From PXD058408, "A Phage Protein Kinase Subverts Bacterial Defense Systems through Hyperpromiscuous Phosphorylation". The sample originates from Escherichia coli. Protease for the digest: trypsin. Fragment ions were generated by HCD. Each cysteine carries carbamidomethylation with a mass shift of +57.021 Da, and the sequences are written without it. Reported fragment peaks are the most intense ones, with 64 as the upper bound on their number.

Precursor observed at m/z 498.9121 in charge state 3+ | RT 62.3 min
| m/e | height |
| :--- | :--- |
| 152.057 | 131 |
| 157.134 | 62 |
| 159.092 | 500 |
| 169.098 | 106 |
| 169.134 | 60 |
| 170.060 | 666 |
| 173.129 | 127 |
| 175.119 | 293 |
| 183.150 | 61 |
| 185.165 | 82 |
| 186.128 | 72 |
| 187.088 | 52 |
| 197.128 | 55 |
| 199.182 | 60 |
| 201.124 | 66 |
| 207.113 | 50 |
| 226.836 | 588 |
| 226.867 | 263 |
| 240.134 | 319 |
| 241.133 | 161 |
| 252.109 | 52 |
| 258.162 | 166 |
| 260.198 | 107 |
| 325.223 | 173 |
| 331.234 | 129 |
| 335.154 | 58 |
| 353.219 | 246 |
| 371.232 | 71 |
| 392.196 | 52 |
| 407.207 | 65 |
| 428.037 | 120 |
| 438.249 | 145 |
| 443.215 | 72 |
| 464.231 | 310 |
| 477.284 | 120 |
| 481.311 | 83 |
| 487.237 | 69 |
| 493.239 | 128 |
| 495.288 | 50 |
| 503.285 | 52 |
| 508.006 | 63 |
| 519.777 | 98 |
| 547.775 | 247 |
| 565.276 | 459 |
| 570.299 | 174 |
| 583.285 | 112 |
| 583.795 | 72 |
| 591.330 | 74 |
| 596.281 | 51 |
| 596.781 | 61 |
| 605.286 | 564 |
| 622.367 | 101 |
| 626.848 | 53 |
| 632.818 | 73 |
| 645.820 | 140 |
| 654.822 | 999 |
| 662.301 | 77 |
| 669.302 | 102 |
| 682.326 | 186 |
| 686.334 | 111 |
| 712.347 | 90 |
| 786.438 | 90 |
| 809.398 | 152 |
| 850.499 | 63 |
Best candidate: WVDREPFTGTMR
Confidence in the match: firm
Mods: none | Molecular formula: C66H99N19O19S | Mass error: +4.0 ppm | Explained intensity: 44% | Cleavages seen: 9 of 11 | Taxon: Escherichia coli | Residues the ladder does not order: R4-E5, T10-M11
Assigned peaks: y11++ 654.822; y10++ 605.286; Imm-W 159.092; y5 565.276; y4 464.231; y1 175.119; y9++ 547.775; a2 258.162; y7 809.398; y11-H2O++ 645.820; p-NH3+++ 493.239; b5 686.334; b5-NH3 669.302; y6 712.347; y3 407.207; y10-NH3++ 596.781; b5-NH3++ 335.154; b6++ 392.196; y10-H2O++ 596.281